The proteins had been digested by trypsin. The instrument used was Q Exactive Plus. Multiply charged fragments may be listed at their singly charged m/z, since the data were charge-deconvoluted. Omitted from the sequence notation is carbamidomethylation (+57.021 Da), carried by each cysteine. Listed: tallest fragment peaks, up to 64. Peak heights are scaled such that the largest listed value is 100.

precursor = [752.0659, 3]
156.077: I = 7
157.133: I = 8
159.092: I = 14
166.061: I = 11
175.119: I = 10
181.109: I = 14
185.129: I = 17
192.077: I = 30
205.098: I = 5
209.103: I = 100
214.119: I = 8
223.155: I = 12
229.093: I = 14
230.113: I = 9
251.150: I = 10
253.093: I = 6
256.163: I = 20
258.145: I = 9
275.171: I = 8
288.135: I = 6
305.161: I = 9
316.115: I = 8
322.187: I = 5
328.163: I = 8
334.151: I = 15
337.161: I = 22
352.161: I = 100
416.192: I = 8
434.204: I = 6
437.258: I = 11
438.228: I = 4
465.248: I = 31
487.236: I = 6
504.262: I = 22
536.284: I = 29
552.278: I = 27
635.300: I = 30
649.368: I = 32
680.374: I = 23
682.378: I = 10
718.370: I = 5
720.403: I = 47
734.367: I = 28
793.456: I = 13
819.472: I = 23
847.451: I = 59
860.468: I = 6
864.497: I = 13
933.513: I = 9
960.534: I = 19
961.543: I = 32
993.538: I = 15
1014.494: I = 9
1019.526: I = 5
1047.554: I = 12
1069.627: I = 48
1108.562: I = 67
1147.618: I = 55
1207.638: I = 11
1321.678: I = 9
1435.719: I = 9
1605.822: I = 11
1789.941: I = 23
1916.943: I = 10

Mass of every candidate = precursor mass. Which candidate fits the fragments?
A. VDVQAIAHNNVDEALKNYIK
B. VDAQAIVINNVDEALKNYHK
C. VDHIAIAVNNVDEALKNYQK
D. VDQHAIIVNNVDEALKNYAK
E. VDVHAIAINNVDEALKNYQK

Candidate C: VDHIAIAVNNVDEALKNYQK. The number of matched b and y ions is 0 for A, 2 for B, 21 for C, 0 for D and 15 for E.

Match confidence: 99%
Peak annotations: 157.133 = int IA-CO, 185.129 = int IA, 214.119 = int VN, 223.155 = int HI-CO, 229.093 = int NN, 251.150 = int HI, 253.093 = int DH, 256.163 = int AIA, 258.145 = y2-NH3, 275.171 = y2, 316.115 = int DEA, 322.187 = int HIA, 328.163 = int VNN, 334.151 = b3-H2O, 352.161 = b3, 465.248 = b4, 536.284 = b5, 552.278 = y4, 649.368 = b6, 680.374 = y5, 718.370 = y12++, 720.403 = b7, 793.456 = y6, 819.472 = b8, 864.497 = y7, 933.513 = b9, 993.538 = y8, 1047.554 = b10, 1108.562 = y9, 1207.638 = y10, 1321.678 = y11, 1435.719 = y12, 1605.822 = y14, 1789.941 = y16